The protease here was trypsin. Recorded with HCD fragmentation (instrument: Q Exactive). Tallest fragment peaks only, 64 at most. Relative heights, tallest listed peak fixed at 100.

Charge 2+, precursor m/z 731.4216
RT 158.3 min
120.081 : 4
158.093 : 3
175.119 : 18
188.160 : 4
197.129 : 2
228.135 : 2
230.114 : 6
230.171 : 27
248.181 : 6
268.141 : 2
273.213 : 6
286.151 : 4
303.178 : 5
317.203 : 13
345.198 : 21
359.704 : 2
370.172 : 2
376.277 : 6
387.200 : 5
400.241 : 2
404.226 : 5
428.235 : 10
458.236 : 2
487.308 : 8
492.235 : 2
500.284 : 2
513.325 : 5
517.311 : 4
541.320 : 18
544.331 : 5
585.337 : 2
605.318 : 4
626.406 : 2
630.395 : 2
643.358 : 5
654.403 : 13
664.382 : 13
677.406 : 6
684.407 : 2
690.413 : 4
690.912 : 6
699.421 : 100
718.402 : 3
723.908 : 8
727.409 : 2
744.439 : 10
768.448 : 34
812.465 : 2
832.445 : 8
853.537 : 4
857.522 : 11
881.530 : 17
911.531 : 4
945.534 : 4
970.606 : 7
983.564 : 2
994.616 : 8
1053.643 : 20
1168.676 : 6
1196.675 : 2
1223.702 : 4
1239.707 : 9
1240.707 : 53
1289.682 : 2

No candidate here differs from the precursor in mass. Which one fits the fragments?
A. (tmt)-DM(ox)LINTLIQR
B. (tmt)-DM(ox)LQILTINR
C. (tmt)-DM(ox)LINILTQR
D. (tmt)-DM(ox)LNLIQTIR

Option C. Matched b and y ions: 11 for A, 6 for B, 14 for C and 10 for D.

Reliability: secure
Fragment ions:
158.09 y1-NH3
175.12 y1
230.17 cleaved tag
286.15 y2-NH3
303.18 y2
317.20 a1
345.20 b1
387.20 y3-NH3
404.23 y3
428.24 b2-CH4SO
492.24 b2
500.28 y4-NH3
517.31 y4
541.32 b3-CH4SO
605.32 b3
630.40 y5
654.40 b4-CH4SO
699.42 parent-CH4SO^2
718.40 b4
727.41 y6-NH3
744.44 y6
768.45 b5-CH4SO
832.45 b5
857.52 y7
881.53 b6-CH4SO
945.53 b6
970.61 y8
994.62 b7-CH4SO
1053.64 y9-CH4SO